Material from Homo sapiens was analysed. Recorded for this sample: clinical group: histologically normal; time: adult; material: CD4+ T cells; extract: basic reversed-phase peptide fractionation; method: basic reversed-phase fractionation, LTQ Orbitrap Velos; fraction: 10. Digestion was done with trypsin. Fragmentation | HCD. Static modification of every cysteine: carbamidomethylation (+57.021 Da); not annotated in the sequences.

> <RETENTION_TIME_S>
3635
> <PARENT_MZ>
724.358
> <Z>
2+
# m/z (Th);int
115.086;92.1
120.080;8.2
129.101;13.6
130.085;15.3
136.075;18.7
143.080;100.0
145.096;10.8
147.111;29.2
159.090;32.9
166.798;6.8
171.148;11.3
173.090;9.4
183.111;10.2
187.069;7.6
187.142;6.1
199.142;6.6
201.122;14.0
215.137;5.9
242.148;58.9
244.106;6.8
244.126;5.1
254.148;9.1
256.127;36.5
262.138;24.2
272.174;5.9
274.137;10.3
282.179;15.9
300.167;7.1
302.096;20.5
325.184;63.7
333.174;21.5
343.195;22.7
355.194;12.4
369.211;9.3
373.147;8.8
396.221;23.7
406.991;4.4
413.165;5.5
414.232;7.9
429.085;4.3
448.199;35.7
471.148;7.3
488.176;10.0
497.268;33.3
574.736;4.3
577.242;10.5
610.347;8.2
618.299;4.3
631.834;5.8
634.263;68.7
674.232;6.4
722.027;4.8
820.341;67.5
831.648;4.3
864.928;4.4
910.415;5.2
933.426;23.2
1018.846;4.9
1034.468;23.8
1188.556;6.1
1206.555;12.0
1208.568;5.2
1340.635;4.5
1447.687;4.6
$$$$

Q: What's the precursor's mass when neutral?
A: 1446.701 Da; that is (m/z − 1.00728) times 2.

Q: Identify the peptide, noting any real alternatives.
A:
1. [Carbamyl]-VVTATLWGEDADK (confident, 99%)

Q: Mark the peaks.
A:
  115.086 a1
  129.101 y1-H2O
  130.085 y1-NH3
  143.080 b1
  145.096 internal TA-CO
  147.111 y1
  159.090 Imm-W
  173.090 internal TA
  183.111 internal VT-H2O
  187.069 internal GE
  187.142 internal TL-CO
  201.122 internal VT
  215.137 internal TL
  242.148 b2
  244.106 internal WG
  244.126 y2-H2O
  256.127 internal TAT-H2O
  262.138 y2
  272.174 internal LW-CO
  274.137 internal TAT
  300.167 internal LW
  302.096 internal GED
  325.184 b3-H2O
  333.174 y3
  343.195 b3
  373.147 internal WGE
  396.221 b4-H2O
  414.232 b4
  448.199 y4
  488.176 internal WGED
  497.268 b5-H2O
  577.242 y5
  610.347 b6-H2O
  634.263 y6
  820.341 y7
  933.426 y8
  1034.468 y9
  1206.555 y11
  1447.687 parent